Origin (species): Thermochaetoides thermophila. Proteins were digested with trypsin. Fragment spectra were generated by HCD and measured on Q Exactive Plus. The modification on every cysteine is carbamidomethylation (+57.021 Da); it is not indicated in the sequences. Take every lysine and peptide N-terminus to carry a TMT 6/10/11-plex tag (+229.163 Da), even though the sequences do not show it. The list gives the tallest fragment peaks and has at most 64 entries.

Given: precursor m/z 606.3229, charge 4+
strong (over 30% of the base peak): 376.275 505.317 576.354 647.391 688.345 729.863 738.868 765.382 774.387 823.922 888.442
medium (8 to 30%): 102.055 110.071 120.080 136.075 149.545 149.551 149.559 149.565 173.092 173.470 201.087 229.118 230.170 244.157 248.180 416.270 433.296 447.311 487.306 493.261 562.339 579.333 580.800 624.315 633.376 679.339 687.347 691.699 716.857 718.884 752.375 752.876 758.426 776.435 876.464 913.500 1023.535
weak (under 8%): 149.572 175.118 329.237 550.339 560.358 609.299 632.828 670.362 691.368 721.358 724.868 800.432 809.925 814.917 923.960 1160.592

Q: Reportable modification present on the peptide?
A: No reportable modification.

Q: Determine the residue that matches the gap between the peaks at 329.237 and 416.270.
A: The spacing of 87.033 matches serine (S), whose residue mass is 87.032.

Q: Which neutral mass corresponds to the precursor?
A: From (m/z − 1.00728) × 4 we get 2421.262 Da.

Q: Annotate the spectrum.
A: 102.055 is E immonium | 110.071 is H immonium | 120.080 is F immonium | 136.075 is Y immonium | 173.092 is internal-TA | 201.087 is internal-AE | 229.118 is internal-VE | 230.170 is tag ion | 244.157 is y2-18^2+ | 329.237 is b1 | 376.275 is y1 | 416.270 is b2 | 487.306 is y2-18 | 505.317 is y2 | 576.354 is y3 | 579.333 is b3 | 580.800 is b8^2+ | 624.315 is b9^2+ | 647.391 is y4 | 679.339 is b10-18^2+ | 688.345 is b10^2+ | 691.368 is y11-18^2+ | 729.863 is b11-18^2+ | 738.868 is b11^2+ | 758.426 is y5-18 | 765.382 is b12-18^2+ | 774.387 is b12^2+ | 776.435 is y5 | 814.917 is b13-18^2+ | 823.922 is b13^2+ | 876.464 is b6 | 888.442 is b14^2+ | 923.960 is b15^2+ | 1023.535 is b7 | 1160.592 is b8

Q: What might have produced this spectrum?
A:
1. VSYPAEFHSQTAVEAAEK 0.99

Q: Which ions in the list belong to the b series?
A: b1, b2, b3, b6, b7, b8, b9, b10, b11, b12, b13, b14 and b15.